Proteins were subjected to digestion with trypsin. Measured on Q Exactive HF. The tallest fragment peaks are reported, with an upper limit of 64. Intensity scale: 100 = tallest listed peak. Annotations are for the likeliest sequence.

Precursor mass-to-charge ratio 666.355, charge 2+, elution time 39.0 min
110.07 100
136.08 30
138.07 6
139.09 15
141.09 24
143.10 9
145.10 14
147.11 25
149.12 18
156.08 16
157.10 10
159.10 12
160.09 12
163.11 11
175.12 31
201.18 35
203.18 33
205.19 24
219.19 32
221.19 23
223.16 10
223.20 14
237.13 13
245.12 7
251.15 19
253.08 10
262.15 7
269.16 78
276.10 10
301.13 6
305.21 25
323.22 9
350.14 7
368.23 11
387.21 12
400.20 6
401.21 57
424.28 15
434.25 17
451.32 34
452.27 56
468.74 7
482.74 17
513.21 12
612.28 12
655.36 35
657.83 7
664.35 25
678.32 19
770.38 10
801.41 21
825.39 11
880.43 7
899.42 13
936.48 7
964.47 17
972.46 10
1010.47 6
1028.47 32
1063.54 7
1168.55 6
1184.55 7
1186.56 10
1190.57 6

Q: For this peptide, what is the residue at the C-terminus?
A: The residue is leucine or isoleucine (L/I).

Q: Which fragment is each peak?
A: {"y2 +HL": 269.16, "y3 +V": 368.23, "y7": 880.43, "b1 +[iTRAQ8plex]-F": 452.27, "b3 +PD": 664.35, "b4 +H": 801.41, "b4++": 401.21, "b5 +Y": 964.47, "b5++": 482.74, "b6 +V": 1063.54, "a1": 424.28, "a5": 936.48, "prec-NH3++": 657.83, "int(PDH)": 350.14, "int(HYV)": 400.20, "int(PDHY)": 513.21, "int(PDHYV)": 612.28, "imm. H": 110.07, "imm. Y": 136.08}

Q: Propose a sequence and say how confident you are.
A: {"[iTRAQ8plex]-FPDHYVHL": "95%"}

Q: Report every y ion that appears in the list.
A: y2, y3 and y7.

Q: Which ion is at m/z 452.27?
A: Ion: b1. m/z: 452.27. Corresponds to the first residue (F), charge 1+.